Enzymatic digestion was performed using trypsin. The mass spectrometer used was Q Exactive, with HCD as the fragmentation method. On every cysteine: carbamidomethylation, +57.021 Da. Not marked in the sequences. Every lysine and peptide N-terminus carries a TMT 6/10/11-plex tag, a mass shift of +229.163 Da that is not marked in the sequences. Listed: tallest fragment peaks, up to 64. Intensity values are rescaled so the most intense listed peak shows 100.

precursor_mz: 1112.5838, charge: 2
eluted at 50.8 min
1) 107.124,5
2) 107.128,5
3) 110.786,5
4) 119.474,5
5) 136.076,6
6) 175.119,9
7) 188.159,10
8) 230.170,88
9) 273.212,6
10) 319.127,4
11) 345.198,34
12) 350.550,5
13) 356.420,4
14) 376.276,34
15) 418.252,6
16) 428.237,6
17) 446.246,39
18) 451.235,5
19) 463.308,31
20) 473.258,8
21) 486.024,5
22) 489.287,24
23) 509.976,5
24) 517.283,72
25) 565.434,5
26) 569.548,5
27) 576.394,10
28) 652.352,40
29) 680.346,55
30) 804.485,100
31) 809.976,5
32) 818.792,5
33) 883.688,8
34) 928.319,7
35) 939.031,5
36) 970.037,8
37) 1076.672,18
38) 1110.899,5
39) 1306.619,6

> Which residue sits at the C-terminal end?
Residue: lysine (K).

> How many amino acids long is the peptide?
16 amino acid residues.

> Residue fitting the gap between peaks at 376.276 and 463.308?
gap=87.032; residue=serine (S); residue mass=87.032

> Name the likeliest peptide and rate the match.
* DTAYPETNDAIPMISK [confident, 99%]

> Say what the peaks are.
{"136.076": "imm. Y", "230.170": "intact tag", "345.198": "b1", "376.276": "y1", "418.252": "a2", "428.237": "b2-18", "446.246": "b2", "463.308": "y2", "489.287": "a3", "517.283": "b3", "576.394": "y3", "652.352": "a4", "680.346": "b4", "804.485": "y5"}